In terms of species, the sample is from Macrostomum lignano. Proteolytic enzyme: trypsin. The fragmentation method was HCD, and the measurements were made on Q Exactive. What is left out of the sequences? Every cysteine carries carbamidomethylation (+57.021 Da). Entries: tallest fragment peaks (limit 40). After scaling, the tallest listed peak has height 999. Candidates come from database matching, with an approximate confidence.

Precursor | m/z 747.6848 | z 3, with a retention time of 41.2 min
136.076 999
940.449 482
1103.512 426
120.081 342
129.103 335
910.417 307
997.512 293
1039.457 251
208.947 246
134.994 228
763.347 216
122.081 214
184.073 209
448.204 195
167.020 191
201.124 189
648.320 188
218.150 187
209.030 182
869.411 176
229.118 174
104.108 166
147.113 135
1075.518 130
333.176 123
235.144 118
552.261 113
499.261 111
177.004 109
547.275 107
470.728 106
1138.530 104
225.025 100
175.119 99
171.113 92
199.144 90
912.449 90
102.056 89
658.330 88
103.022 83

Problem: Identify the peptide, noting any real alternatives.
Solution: DGLGRPSGEAYVEFDTVDDAK (confidence 98%)

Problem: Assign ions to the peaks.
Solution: 102.056 (Imm-E), 120.081 (Imm-F), 129.103 (y1-H2O+), 136.076 (Imm-Y), 147.113 (y1+), 171.113 (int(GL)), 201.124 (y2-NH3+), 218.150 (y2+), 229.118 (int(VE)), 333.176 (y3+), 448.204 (y4+), 470.728 (b10++), 499.261 (b5+), 547.275 (y5+), 552.261 (b11++), 648.320 (y6+), 763.347 (y7+), 869.411 (b9+), 910.417 (y8+), 912.449 (a10+), 940.449 (b10+), 1039.457 (y9+), 1075.518 (a11+), 1103.512 (b11+), 1138.530 (y10+)

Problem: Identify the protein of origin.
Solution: RRM domain-containing protein (A0A1I8HIH0), residues 47 to 67; it is shared, with other genes numbering 2.

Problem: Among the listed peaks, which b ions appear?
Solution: b5, b9, b10 and b11.